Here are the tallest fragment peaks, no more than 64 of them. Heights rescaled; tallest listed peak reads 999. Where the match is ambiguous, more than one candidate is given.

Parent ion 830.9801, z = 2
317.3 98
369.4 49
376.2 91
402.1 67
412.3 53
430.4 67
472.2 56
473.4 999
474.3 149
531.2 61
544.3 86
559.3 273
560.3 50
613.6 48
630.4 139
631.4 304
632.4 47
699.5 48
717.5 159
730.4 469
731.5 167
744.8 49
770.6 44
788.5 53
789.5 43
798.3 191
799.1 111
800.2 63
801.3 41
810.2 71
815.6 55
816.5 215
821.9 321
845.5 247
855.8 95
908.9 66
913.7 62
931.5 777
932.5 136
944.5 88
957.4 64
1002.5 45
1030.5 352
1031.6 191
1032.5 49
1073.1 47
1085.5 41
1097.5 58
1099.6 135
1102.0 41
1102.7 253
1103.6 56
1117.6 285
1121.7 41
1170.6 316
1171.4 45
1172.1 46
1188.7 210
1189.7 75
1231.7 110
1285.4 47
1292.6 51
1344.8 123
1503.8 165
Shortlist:
1. (+229.16)-SIEASVDVSAPK(+229.16), 0.99
Precursor mass error: +0.5 ppm
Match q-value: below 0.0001
Source protein: Protein AHNAK2 (AHNAK2, Q8IVF2)
Protein's organism: Homo sapiens
Precursor neutral mass: 1659.946 Da
Interpreted peaks:
* 473.4 = y2
* 931.5 = b7
* 730.4 = y5
* 1030.5 = b8
* 821.9 = precursor-H2O^2
* 1170.6 = b10-H2O
* 631.4 = y4
* 1117.6 = b9
* 559.3 = b3
* 1102.7 = y9
* 845.5 = y6
* 816.5 = b6
* 1188.7 = b10
* 1031.6 = y8
* 731.5 = y5+i
* 717.5 = b5
* 474.3 = y2+i
* 630.4 = b4
* 932.5 = b7+i
* 1099.6 = b9-H2O
* 1344.8 = y11
* 1231.7 = y10
* 317.3 = b1
* 376.2 = y1
* 944.5 = y7
* 544.3 = y3
* 1189.7 = b10+i
* 430.4 = b2
* 531.2 = a3
* 1103.6 = y9+i
* 788.5 = a6
* 412.3 = b2-H2O
* 560.3 = b3+i
* 1032.5 = y8+i
* 699.5 = b5-H2O
* 632.4 = y4+i
* 1002.5 = a8
* 1171.4 = b10-H2O+i

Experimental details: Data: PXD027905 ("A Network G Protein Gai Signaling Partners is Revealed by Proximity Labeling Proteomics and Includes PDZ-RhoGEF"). Material from Homo sapiens was analysed. Protease: trypsin. Acquired on Orbitrap Fusion with CID. MS2 resolution: low (0.5 m/z tolerance).